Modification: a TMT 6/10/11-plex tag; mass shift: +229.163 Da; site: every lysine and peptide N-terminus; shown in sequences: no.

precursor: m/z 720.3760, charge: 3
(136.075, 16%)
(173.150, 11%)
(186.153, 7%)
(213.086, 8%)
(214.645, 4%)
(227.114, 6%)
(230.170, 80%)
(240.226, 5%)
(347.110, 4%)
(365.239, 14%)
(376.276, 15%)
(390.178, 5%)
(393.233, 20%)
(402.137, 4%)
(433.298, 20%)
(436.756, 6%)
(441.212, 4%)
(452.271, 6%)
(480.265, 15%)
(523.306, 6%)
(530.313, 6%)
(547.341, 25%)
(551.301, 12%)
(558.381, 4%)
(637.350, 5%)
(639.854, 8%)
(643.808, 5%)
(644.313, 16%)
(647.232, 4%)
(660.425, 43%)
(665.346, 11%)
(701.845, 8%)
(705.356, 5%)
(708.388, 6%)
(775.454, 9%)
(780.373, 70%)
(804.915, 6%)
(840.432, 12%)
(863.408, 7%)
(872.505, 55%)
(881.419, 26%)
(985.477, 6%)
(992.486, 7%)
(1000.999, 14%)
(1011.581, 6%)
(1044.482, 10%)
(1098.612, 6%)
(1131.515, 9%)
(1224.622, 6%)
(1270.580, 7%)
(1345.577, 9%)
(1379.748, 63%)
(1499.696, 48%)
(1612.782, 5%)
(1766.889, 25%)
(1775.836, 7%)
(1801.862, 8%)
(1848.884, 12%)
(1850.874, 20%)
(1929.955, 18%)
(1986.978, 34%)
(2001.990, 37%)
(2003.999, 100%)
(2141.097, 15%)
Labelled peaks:
| m/z | ion |
|---|---|
| 376.276 | y1 |
| 433.298 | y2 |
| 547.341 | y3 |
| 660.425 | y4 |
| 775.454 | y5 |
| 872.505 | y6 |
| 436.756 | y6^2 |
| 639.854 | y9^2 |
| 1379.748 | y10 |
| 804.915 | y12^2 |
| 840.432 | y13^2 |
| 1766.889 | y14 |
| 393.233 | b1 |
| 480.265 | b2 |
| 551.301 | b3 |
| 665.346 | b4 |
| 780.373 | b5 |
| 881.419 | b6 |
| 1044.482 | b7 |
| 1131.515 | b8 |
| 644.313 | b9^2 |
| 1499.696 | b11 |
| 1612.782 | b12 |
| 530.313 | y3-17 |
| 1011.581 | y7-17 |
| 1098.612 | y8-17 |
| 863.408 | b6-18 |
| 1270.580 | b9-17 |
| 365.239 | a1 |
| 452.271 | a2 |
| 523.306 | a3 |
| 637.350 | a4 |
| 213.086 | internal PD |
| 136.075 | imm(Y) |
| 230.170 | intact tag |
Plausible peptides:
- YSANDTYSRPDINGK (99%)
Chemical formula: C88[13C]8H149N23[15N]2O31
Monoisotopic mass: 2158.1060 Da
Error: +0.1 ppm
Explained intensity: 65%
Bond coverage: 14 of 14
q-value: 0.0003
Observed mass: 2158.106 Da

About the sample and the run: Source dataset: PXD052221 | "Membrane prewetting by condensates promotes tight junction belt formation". The material is from Canis lupus familiaris. Digested with trypsin. Instrument | Orbitrap Fusion Lumos.